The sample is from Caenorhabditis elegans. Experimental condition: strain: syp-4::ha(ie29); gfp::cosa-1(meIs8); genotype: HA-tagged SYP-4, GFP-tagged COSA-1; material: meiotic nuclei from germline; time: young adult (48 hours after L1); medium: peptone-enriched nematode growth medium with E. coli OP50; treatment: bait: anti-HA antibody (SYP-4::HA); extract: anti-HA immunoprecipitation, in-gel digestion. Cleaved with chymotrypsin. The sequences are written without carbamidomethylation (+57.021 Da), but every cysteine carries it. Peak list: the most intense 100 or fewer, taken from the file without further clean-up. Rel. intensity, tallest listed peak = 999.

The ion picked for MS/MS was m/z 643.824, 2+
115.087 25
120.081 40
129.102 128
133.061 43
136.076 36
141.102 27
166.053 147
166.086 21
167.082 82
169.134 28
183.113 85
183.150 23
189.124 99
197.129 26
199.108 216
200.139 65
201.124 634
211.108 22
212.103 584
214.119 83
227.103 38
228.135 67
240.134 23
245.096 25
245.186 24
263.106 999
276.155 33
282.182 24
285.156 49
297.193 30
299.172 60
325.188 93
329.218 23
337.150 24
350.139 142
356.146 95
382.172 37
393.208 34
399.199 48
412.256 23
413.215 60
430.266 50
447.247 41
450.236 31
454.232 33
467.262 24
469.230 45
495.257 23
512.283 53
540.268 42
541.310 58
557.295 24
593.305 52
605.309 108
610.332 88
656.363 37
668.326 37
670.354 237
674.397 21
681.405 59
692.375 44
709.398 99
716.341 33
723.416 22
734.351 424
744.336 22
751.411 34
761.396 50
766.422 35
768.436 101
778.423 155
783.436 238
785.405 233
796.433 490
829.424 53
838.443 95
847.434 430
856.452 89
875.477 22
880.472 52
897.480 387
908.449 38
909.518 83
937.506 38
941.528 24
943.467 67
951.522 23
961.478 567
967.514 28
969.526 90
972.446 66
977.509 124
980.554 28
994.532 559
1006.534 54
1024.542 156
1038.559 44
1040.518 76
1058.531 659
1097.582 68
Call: DLPNIERVSPM[Oxidation]
Probability: 0.99
PTMs: oxidation on M11; Calculated monoisotopic mass: 1285.6336 Da; From protein: Na(+)/H(+) exchange regulatory cofactor-like protein nrfl-1 (nrfl-1, G5EDM4); Measured neutral mass: 1285.633 Da; Peptide ends: one end was not made by the enzyme
Peaks accounted for: 166.053 y1; 263.106 y2; 350.139 y3; 605.309 y5; 734.351 y6; 847.434 y7; 961.478 y8; 1058.531 y9; 838.443 b7; 937.506 b8; 1024.542 b9; 199.108 y2-CH4SO; 245.096 y2-H2O; 541.310 y5-CH4SO; 670.354 y6-CH4SO; 716.341 y6-H2O; 783.436 y7-CH4SO; 829.424 y7-H2O; 897.480 y8-CH4SO; 943.467 y8-H2O; 994.532 y9-CH4SO; 1040.518 y9-H2O; 211.108 b2-H2O; 1006.534 b9-H2O; 201.124 a2; 909.518 a8; 200.139 NI-CO internal; 212.103 PN internal; 228.135 NI internal; 325.188 LPN internal; 454.232 PNIE internal; 610.332 PNIER internal; 709.398 PNIERV internal